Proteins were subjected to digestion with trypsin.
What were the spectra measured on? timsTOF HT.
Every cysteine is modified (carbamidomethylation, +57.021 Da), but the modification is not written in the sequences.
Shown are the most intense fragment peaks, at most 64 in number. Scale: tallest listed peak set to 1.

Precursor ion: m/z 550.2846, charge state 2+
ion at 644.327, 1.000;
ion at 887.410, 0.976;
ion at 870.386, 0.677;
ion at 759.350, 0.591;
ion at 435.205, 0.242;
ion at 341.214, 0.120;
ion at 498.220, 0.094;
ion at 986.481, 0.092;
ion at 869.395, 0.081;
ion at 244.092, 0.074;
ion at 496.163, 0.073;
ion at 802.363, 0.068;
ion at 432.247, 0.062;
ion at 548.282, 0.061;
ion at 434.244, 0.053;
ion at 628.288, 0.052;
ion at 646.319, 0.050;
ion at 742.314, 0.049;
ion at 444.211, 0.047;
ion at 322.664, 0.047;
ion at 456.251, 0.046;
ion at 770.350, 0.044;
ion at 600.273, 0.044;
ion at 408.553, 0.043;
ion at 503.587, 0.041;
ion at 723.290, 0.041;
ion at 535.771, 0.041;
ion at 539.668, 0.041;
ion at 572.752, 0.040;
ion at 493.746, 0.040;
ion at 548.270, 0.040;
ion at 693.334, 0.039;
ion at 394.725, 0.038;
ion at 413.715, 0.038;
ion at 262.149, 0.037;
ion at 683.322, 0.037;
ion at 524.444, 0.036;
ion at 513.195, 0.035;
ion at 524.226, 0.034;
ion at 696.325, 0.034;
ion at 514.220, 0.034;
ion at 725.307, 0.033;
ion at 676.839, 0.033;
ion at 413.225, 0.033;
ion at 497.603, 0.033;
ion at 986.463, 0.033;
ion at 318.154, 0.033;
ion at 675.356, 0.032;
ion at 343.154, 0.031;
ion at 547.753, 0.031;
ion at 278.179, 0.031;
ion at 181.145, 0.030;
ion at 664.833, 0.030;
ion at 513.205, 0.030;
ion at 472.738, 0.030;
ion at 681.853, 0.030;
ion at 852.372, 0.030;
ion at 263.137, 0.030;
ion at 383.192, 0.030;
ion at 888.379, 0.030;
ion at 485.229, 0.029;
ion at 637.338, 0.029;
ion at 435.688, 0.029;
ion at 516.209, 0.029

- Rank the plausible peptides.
  1) LVQDPDGIDK (99%)

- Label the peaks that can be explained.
  244.092 internal QD | 322.664 y6++ | 341.214 b3 | 383.192 internal PDGI | 432.247 y4 | 435.205 y8-H2O++ | 435.688 y8-NH3++ | 444.211 y8++ | 456.251 b4 | 485.229 y9-NH3++ | 493.746 y9++ | 498.220 internal PDGID | 644.327 y6 | 742.314 y7-NH3 | 759.350 y7 | 869.395 y8-H2O | 870.386 y8-NH3 | 887.410 y8 | 986.481 y9

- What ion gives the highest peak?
  m/z 644.327 represents y6, namely the last 6 residues (PDGIDK), charge 1+.

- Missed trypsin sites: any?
  Missed cleavages: none.

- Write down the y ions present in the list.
  y4, y6, y7, y8 and y9.

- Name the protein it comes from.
  Ribbon-helix-helix protein CopG domain-containing protein (NEF87_002836, A0ABY6HT15), residues 126 to 135.